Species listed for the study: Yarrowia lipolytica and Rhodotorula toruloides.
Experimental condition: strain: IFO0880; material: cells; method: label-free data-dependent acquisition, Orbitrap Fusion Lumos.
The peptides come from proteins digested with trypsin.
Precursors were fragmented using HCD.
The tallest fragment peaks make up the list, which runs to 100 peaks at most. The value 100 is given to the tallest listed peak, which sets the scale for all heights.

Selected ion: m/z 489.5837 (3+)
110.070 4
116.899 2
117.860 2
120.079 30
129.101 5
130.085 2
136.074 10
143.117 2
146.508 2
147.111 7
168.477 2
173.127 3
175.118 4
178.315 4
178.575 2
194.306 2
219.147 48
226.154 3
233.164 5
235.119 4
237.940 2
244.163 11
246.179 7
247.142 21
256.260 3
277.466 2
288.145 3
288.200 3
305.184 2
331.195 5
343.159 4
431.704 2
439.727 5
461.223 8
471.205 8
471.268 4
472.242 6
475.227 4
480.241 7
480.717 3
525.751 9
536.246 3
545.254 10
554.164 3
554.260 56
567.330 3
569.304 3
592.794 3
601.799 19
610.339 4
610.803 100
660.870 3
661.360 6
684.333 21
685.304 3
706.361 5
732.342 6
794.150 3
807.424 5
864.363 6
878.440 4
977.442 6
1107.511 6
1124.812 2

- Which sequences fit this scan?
  VFLGGDATHTHSPK (prob. 99%)

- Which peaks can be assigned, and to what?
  [(610.803, "y12^2"), (554.260, "y11^2"), (219.147, "a2"), (120.079, "F immonium"), (684.333, "y13^2"), (247.142, "b2"), (601.799, "y12-H2O^2"), (244.163, "y2"), (545.254, "y11-H2O^2"), (525.751, "y10^2"), (147.111, "y1"), (1107.511, "y11"), (706.361, "y6"), (439.727, "y8^2"), (331.195, "y3"), (129.101, "y1-H2O"), (878.440, "y8"), (343.159, "internal LGGD"), (110.070, "H immonium"), (569.304, "y5"), (226.154, "y2-H2O"), (130.085, "y1-NH3")]

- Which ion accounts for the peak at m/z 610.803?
  At m/z 610.803: y12^2, corresponding to the last 12 residues (LGGDATHTHSPK), charge 2+.